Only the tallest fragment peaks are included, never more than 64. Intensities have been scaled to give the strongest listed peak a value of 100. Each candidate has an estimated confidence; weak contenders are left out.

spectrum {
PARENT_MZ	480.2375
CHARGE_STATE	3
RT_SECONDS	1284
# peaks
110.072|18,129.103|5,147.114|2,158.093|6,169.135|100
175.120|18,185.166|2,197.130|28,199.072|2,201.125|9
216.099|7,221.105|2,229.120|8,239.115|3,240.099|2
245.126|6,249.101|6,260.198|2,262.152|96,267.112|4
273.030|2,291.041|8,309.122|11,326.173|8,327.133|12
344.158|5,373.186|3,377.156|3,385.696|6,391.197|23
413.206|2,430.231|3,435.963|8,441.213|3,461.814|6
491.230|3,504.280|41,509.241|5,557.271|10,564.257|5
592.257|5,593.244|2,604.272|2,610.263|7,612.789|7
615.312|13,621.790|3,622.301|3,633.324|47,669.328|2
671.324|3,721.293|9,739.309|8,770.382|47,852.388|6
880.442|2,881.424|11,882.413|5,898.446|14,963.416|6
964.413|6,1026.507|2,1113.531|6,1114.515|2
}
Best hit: PVESQQHEIESR
Confidence: firm
Modifications: none | Calculated monoisotopic mass: 1437.6848 Da | Precursor mass error: +4.1 ppm | Residues the ladder does not order: none
Fragment ions:
m/z 110.072: imm(H)
m/z 158.093: y1-NH3
m/z 169.135: a2
m/z 175.120: y1
m/z 197.130: b2
m/z 201.125: int(VE-CO)
m/z 216.099: int(SQ)
m/z 229.120: int(VE)
m/z 239.115: int(HE-CO)
m/z 245.126: y2-NH3
m/z 249.101: int(HE-H2O)
m/z 262.152: y2
m/z 267.112: int(HE)
m/z 326.173: b3
m/z 344.158: int(SQQ)
m/z 373.186: y3-H2O
m/z 385.696: y6²⁺
m/z 391.197: y3
m/z 413.206: b4
m/z 441.213: y7-NH3²⁺
m/z 504.280: y4
m/z 509.241: int(HEIE)
m/z 557.271: y9²⁺
m/z 612.789: y10-H2O²⁺
m/z 615.312: y5-H2O
m/z 621.790: y10²⁺
m/z 633.324: y5
m/z 669.328: b6
m/z 671.324: y11²⁺
m/z 770.382: y6
m/z 881.424: y7-NH3
m/z 898.446: y7
m/z 1026.507: y8
m/z 1113.531: y9

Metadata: Species of origin: Homo sapiens. Which fragmentation method? HCD.